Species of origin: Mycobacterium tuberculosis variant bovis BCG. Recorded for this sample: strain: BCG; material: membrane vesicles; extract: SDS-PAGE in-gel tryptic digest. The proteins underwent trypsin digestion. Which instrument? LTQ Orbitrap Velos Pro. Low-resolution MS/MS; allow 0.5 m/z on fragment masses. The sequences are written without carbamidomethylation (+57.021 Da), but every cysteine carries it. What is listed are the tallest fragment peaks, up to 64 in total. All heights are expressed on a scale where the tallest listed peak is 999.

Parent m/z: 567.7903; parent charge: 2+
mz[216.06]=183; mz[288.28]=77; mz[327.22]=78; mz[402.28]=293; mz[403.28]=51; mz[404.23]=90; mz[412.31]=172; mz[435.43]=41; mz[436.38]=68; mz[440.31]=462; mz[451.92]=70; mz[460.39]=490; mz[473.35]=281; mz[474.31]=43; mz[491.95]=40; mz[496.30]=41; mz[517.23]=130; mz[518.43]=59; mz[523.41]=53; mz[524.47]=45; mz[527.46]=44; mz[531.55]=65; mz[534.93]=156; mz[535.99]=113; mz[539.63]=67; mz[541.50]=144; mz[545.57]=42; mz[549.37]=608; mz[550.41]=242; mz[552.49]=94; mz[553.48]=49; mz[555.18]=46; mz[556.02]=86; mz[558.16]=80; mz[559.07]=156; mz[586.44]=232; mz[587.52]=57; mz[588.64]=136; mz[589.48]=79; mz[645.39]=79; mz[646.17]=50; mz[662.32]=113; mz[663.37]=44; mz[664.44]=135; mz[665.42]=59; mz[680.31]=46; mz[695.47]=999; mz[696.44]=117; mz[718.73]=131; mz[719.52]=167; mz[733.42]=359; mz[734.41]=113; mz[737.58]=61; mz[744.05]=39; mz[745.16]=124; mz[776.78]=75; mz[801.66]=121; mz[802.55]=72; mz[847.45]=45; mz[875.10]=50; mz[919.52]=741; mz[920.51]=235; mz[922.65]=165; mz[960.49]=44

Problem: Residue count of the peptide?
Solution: It has 9 residues.

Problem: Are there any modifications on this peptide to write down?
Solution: Yes. To report: oxidation on M4.

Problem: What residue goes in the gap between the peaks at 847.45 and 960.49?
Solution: The residue matching the gap of 113.04 is leucine or isoleucine (L/I), residue mass 113.08.

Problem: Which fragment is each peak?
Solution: {"216.06": "b2", "288.28": "y2", "402.28": "b3 or y3", "460.39": "y7++", "473.35": "y4", "474.31": "y4 13C", "549.37": "b4", "550.41": "b4 13C", "559.07": "parent-H2O++", "586.44": "y5", "587.52": "y5 13C", "645.39": "b5-NH3", "662.32": "b5", "663.37": "b5 13C", "733.42": "y6", "734.41": "y6 13C", "847.45": "b7", "919.52": "y7", "920.51": "y7 13C", "960.49": "b8"}

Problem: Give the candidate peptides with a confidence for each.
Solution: SQWM[Oxidation]LANLR, high, 99%

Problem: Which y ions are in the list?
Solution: y2, y4, y5, y6 and y7.

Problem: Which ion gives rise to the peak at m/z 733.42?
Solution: You are looking at y6 at m/z 733.42, which corresponds to the last 6 residues (MLANLR), charge 1+.